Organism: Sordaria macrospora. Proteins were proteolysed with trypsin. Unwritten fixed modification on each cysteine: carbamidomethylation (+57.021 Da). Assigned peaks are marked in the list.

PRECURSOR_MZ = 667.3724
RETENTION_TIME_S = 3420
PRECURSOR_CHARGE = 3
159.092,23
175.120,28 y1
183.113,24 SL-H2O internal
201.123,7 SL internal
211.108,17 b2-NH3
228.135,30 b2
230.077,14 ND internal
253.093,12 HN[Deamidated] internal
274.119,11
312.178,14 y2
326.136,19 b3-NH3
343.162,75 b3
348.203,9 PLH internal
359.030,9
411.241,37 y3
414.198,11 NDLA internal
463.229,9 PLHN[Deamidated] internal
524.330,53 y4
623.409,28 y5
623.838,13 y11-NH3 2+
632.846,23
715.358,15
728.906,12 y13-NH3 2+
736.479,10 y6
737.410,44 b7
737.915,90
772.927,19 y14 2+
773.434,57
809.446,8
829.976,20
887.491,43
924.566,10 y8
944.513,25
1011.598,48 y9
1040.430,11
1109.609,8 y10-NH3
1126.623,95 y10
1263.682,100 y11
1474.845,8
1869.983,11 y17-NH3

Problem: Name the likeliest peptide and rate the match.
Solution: LNDLAPLHN[Deamidated]STSLVIVHR (99%)

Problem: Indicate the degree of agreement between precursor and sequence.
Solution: Error +5.1 ppm vs. calculated m/z 667.3690.

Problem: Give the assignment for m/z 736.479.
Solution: Ion y6 is the peak at m/z 736.479: the last 6 residues (LVIVHR), charge 1+.

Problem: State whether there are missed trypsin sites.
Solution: Zero missed sites.